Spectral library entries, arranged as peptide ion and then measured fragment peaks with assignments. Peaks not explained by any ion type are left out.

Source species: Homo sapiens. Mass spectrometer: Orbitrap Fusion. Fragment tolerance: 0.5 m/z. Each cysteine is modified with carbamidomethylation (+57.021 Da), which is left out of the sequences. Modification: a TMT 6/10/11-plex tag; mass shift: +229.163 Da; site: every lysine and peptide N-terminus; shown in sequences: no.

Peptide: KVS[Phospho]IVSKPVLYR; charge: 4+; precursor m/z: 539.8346
-----
175.0   14 [y1]
294.3   23 [b1^2+]
343.7   23 [b2^2+]
378.3   47 [b3-H3PO4^2+]
434.8   20 [b4-H3PO4^2+]
471.4   56 [b7-H3PO4^3+]
546.5   11 [y7^2+]
574.6   100 [b10-H3PO4^3+]
595.8   16 [y8^2+]
629.0   92 [b11-H3PO4^3+]
652.5   45 [y9^2+]
687.1   57 [y10-H3PO4^2+]
-----
Certainty: 0.99

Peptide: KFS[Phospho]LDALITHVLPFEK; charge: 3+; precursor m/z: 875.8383
-----
376.2   28 [y1]
505.3   22 [y2]
608.3   30 [b7-H3PO4^2+]
657.2   19 [y9^2+ or b7^2+]
664.8   13 [b8-H3PO4^2+]
714.0   18 [b8^2+]
749.3   100 [y4]
750.3   14 [y4 M+1]
755.8   42 [b9-H2O^2+ or b9-NH3^2+]
783.9   31 [b10-H3PO4^2+]
833.4   22 [b11-H3PO4^2+ or b10^2+]
862.4   49 [y5]
961.5   18 [y6]
962.5   11 [y6 M+1]
1199.6   20 [y8]
1215.6   18 [b7-H3PO4]
1426.7   27 [b8]
-----
Certainty: 0.99

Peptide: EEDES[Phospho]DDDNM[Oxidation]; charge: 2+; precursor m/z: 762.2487
-----
280.0   13 [y2]
395.0   6 [y3]
488.2   11 [b2]
510.1   4 [y4]
603.1   9 [b3]
732.2   18 [b4]
753.2   100 [prec-H2O^2+]
792.1   7 [y6]
801.2   5 [b5-H3PO4]
916.2   6 [b6-H3PO4]
1014.2   12 [b6]
1031.3   9 [b7-H3PO4]
1129.3   13 [b7]
1146.3   14 [b8-H3PO4]
1244.3   31 [b8]
1260.3   25 [b9-H3PO4]
1261.4   3 [b9-H3PO4 M+1]
1341.3   3 [b9-NH3]
1358.3   29 [b9]
1359.3   6 [b9 M+1]
-----
Certainty: 0.99

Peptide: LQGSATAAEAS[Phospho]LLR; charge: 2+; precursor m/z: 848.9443
-----
175.0   8 [y1]
288.1   2 [y2]
315.2   5 [a1]
343.2   9 [b1]
401.2   2 [y3]
471.3   6 [b2]
541.3   6 [y5-H3PO4]
615.2   2 [b4]
686.4   3 [b5]
787.4   4 [b6]
799.9   100 [prec-H3PO4^2+]
812.4   2 [y8-H3PO4]
858.4   4 [b7]
913.4   2 [y9-H3PO4]
929.4   4 [b8]
984.5   1 [y10-H3PO4]
1058.5   7 [b9]
1071.5   1 [y11-H3PO4]
1128.5   6 [y12-H3PO4]
1198.5   1 [b11-H3PO4]
1256.5   8 [y13-H3PO4]
1424.7   2 [b13-H3PO4]
-----
Certainty: 0.99